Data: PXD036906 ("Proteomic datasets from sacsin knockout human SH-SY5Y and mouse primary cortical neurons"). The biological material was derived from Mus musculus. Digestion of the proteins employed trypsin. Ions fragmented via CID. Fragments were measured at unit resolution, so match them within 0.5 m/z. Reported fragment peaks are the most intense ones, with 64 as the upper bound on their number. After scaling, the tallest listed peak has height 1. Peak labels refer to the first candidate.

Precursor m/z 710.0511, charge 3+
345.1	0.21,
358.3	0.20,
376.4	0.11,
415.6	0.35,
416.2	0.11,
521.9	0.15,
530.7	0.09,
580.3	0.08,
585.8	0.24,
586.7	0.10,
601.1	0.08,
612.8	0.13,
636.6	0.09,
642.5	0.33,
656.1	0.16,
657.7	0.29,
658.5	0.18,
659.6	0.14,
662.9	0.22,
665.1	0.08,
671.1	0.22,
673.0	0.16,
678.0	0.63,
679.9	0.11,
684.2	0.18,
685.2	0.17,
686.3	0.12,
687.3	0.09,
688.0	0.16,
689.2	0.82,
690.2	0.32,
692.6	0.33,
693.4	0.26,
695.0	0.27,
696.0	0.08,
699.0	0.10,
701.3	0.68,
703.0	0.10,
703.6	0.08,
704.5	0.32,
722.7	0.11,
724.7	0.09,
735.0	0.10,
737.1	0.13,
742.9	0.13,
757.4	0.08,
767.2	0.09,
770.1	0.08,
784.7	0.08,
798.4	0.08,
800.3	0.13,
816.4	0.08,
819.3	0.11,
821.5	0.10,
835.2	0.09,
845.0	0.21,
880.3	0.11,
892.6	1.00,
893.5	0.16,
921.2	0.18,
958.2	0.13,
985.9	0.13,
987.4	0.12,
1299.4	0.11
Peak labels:
345.1: y3
358.3: b4^2
415.6: b5^2
521.9: b7^2
585.8: b8^2
642.5: b9^2
722.7: b10^2
835.2: b13^2
892.6: b14^2
921.2: b15^2
416.2: a2
Peptide candidates:
1. [+229.1629]-LTRDDVIQIC[+57.0215]GPADGIR | 0.99
Monoisotopic mass: 2127.1309 Da
Mass error: +0.3 ppm
Bonds covered: 9 of 16
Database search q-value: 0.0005
Order not fixed by the main ion series: L1-D4, V6-I7, G11-A13, I16-R17